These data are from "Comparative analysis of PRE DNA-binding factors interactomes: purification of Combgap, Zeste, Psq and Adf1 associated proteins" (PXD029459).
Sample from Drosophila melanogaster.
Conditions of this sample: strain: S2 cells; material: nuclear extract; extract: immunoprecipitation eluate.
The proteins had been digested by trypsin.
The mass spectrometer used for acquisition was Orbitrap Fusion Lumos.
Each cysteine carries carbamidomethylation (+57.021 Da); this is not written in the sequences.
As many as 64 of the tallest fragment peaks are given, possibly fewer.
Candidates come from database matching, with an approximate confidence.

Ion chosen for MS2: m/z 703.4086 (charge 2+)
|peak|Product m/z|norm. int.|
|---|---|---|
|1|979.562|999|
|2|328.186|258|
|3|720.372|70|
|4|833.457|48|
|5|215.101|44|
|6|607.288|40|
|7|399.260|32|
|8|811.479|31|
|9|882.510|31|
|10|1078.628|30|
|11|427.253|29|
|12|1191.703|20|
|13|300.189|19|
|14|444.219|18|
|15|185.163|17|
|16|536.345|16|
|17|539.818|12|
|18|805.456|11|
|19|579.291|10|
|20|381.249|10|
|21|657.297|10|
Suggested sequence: VDLVPAFQYLLK
Reliability: 99%
Modified residues: none; Chemical formula: C69H108N14O17; Calculated mass: 1404.8017 Da; Mass error: +0.7 ppm; Matched intensity: 94%; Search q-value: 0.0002; Species: Drosophila melanogaster; Order taken from the database: V1-D2, F7-Q8, Y9-K12
Labelled peaks: {"y_4": 536.345, "y_6": 811.479, "y_7": 882.510, "y_8": 979.562, "y_9": 1078.628, "y_9^2": 539.818, "y_10": 1191.703, "b_2": 215.101, "b_3": 328.186, "b_4": 427.253, "a_3": 300.189, "a_4": 399.260, "internal-LVPA": 381.249, "internal-PAFQY": 607.288, "internal-PAFQYL": 720.372}